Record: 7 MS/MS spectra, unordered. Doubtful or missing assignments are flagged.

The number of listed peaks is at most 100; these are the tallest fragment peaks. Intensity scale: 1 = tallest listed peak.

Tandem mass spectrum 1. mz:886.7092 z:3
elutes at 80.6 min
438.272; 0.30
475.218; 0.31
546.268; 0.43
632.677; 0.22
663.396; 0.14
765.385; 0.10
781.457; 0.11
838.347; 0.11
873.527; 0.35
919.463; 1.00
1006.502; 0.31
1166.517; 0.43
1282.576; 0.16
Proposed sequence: SVSS[+79.9663]MSEFESLLDC[+57.0215]SPYLAGGDAR
Assignment confidence: very weak, 10%
Close rivals: SVS[+79.9663]SMSEFESLLDC[+57.0215]SPYLAGGDAR [very weak, 10%]; SVSSMS[+79.9663]EFESLLDC[+57.0215]SPYLAGGDAR [very weak, 10%]; SVSSMSEFES[+79.9663]LLDC[+57.0215]SPYLAGGDAR [very weak, 10%]
Observed mass: 2657.106 Da
What each peak is under the best match: 475.22 y5+, 546.27 y6+ +A, 919.46 y9+ +PYL, 1006.50 y10+ +S, 1166.52 y11+ +C[+57.0215]

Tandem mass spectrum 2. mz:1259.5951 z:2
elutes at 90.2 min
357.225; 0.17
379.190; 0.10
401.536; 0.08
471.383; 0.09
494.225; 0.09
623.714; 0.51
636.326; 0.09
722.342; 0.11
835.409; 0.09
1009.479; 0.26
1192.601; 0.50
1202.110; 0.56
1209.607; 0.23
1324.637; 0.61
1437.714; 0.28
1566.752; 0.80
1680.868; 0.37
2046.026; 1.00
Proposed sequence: EKVS[+79.9663]SIDLEIDSLSSLLDDMTK
Assignment confidence: weak, 60%
Close rivals: EKVSS[+79.9663]IDLEIDSLSSLLDDMTK [very weak, 30%]
Observed mass: 2517.176 Da
What each peak is under the best match: 494.23 y4+, 722.34 y6+ +LD, 835.41 y7+ +L, 1009.48 y9+ +SS, 1209.61 y11+ +SL, 1324.64 y12+ +D, 1437.71 y13+ +I, 1566.75 y14+ +E

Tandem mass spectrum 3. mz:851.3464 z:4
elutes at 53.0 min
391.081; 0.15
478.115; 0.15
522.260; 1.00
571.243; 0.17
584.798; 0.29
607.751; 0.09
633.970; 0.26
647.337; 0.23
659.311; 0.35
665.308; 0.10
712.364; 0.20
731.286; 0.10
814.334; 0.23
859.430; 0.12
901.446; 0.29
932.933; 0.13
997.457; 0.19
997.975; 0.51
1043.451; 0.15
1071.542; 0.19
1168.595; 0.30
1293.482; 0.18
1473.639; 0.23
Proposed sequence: C[+57.0215]DDSPRT[+79.9663]PSNTPSAEADWS[+79.9663]PGLELHPDYK
Assignment confidence: very weak, 15%
Close rivals: C[+57.0215]DDSPRTPSNT[+79.9663]PSAEADWS[+79.9663]PGLELHPDYK [very weak, 15%]; C[+57.0215]DDS[+79.9663]PRTPSNTPSAEADWS[+79.9663]PGLELHPDYK [very weak, 15%]; C[+57.0215]DDSPRT[+79.9663]PSNT[+79.9663]PSAEADWSPGLELHPDYK [very weak, 5%]
Observed mass: 3401.356 Da
What each peak is under the best match: 522.26 y4+, 659.31 y5+ +H, 901.45 y7+ +EL, 1071.54 y9+ +GL, 1168.60 y10+ +P, 584.80 y10++, 478.12 b4+, 731.29 b6+ +PR, 712.36 y12-H3PO4++, 997.46 y18-H3PO4++, 1293.48 b11-H2O+

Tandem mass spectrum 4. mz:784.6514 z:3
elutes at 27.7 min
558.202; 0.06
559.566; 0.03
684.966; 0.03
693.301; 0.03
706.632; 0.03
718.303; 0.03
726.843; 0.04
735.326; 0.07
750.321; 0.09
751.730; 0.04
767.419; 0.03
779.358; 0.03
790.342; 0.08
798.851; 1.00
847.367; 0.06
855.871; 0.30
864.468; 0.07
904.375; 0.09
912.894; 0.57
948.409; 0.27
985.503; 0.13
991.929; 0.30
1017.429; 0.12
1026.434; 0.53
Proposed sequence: TTS[+79.9663]SANNPNLMYQDEC[+57.0215]DRR
Assignment confidence: moderate, 80%
Close rivals: T[+79.9663]TSSANNPNLMYQDEC[+57.0215]DRR [very weak, 10%]; TT[+79.9663]SSANNPNLMYQDEC[+57.0215]DRR [very weak, 5%]
Observed mass: 2350.932 Da
What each peak is under the best match: 735.33 y5+, 693.30 y10++, 750.32 y11++ +N, 798.85 y12++ +P, 855.87 y13++ +N, 912.89 y14++ +N, 948.41 y15++ +A, 991.93 y16++ +S, 718.30 y5-NH3+, 790.34 y12-NH3++, 904.38 y14-NH3++, 1026.43 y17-H3PO4++

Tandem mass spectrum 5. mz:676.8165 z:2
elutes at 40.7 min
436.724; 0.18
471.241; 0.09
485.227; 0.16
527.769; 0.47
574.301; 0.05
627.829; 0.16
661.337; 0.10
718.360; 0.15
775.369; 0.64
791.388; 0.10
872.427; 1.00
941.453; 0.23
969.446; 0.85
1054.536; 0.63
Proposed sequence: SILS[+79.9663]PGGSC[+57.0215]GPIK
Assignment confidence: very strong, 99%
Observed mass: 1351.618 Da
What each peak is: 574.30 y5+, 661.34 y6+ +S, 718.36 y7+ +G, 775.37 y8+ +G, 872.43 y9+ +P, 436.72 y9++, 941.45 y10-H3PO4+, 1054.54 y11-H3PO4+, 527.77 y11-H3PO4++, 627.83 p-H3PO4++

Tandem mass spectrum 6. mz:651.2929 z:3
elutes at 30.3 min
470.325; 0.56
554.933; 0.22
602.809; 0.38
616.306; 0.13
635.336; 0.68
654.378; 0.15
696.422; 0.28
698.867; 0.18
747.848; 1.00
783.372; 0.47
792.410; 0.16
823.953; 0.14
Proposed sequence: DSSPASGTDRDS[+79.9663]PEPLLK
Assignment confidence: weak, 50%
Close rivals: DSSPASGT[+79.9663]DRDSPEPLLK [very weak, 5%]; DSSPAS[+79.9663]GTDRDSPEPLLK [very weak, 5%]
Observed mass: 1950.857 Da
What each peak is under the best match: 470.33 y4+, 696.42 y6+ +PE, 747.85 y13++, 783.37 y14++ +A, 554.93 y15+++ +P, 698.87 y13-H3PO4++

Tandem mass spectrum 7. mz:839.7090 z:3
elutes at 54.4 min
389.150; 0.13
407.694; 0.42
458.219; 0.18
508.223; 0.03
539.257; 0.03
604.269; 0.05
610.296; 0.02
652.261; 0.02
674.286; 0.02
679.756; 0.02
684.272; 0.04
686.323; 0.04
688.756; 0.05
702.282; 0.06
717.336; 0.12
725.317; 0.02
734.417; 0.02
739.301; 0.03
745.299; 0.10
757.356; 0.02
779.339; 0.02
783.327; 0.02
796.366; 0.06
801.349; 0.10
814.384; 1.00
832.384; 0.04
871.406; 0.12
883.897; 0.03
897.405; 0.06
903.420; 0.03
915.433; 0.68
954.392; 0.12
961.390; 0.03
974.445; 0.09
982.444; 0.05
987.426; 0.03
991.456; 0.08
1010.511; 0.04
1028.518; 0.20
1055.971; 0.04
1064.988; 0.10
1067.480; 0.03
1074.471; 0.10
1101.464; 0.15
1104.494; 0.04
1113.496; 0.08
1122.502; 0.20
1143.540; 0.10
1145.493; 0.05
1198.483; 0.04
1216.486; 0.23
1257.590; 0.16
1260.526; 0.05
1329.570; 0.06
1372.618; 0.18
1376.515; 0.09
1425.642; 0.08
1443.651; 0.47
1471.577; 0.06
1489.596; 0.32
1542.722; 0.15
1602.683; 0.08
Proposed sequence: LC[+57.0215]DFGSASHVADNDITPY[+79.9663]LVSR
Assignment confidence: very strong, 99%
Observed mass: 2516.105 Da
What each peak is: 717.34 y5+, 814.38 y6+ +P, 407.69 y6++, 915.43 y7+ +T, 458.22 y7++, 1028.52 y8+ +I, 1143.54 y9+ +D, 1257.59 y10+ +N, 1372.62 y11+ +D, 1443.65 y12+ +A, 1542.72 y13+ +V, 883.90 y15++ +SH, 991.46 y18++ +GSA, 1064.99 y19++ +F, 1122.50 y20++ +D, 389.15 b3+ +LC[+57.0215]D, 1074.47 b10+, 1145.49 b11+ +A, 1260.53 b12+ +D, 1489.60 b14+ +ND, 745.30 b14++, 1602.68 b15+ +I, 796.37 y6-H2O+, 1010.51 y8-H2O+, 1425.64 y12-H2O+, 982.44 y18-H2O++, 1055.97 y19-H2O++, 1113.50 y20-H2O++, 1471.58 b14-H2O+

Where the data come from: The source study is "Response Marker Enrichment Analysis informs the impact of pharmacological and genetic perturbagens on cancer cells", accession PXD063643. The sample originates from Homo sapiens. Cleaved with trypsin. Acquired on Q Exactive.